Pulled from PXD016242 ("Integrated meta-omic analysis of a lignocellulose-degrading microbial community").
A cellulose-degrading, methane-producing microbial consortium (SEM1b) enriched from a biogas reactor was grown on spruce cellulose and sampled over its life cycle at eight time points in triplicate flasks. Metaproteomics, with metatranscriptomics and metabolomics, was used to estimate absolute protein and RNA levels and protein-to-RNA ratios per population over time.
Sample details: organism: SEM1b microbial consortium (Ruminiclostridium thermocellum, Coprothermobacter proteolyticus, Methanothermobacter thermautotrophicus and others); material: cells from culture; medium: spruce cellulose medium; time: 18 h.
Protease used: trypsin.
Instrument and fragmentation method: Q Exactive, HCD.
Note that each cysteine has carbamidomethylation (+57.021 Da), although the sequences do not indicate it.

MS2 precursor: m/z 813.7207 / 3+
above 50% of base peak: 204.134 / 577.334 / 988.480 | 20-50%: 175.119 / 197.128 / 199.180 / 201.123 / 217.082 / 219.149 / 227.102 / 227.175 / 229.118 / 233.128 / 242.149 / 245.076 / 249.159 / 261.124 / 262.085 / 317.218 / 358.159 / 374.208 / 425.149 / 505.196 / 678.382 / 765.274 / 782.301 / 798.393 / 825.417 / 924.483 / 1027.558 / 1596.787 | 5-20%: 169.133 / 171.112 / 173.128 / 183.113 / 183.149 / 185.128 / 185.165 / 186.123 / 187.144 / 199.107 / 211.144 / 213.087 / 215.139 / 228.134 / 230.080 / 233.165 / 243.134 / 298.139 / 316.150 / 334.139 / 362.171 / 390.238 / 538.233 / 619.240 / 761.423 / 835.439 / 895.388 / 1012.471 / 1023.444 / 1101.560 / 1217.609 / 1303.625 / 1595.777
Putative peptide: DEIM[Oxidation]NYLQLSDIYM[Oxidation]TPYLGK
Confidence in the match: 0.99
Modified residues: oxidation on M4 and oxidation on M14 | Molecular formula: C109H167N23O36S2 | Bond coverage: 15 of 19 | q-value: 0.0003 | Protein match: Glycosyl transferase group 1 (Cthe_3114, A3DK30) | Position in protein: 270-289
Peak labels: 186.123 y2-H2O, 204.134 y2, 217.082 a2, 245.076 b2, 298.139 internal-LSD-H2O, 316.150 internal-LSD, 317.218 y3, 358.159 b3, 362.171 internal-TPY, 374.208 internal-PYL, 425.149 internal-M[Oxidation]NY, 505.196 b4, 538.233 internal-IM[Oxidation]NY, 577.334 y5, 619.240 b5, 678.382 y6, 761.423 y7-CH4SO, 765.274 b6-NH3, 782.301 b6, 825.417 y7, 895.388 b7, 924.483 y8-CH4SO, 988.480 y8, 1023.444 b8, 1101.560 y9, 1303.625 y11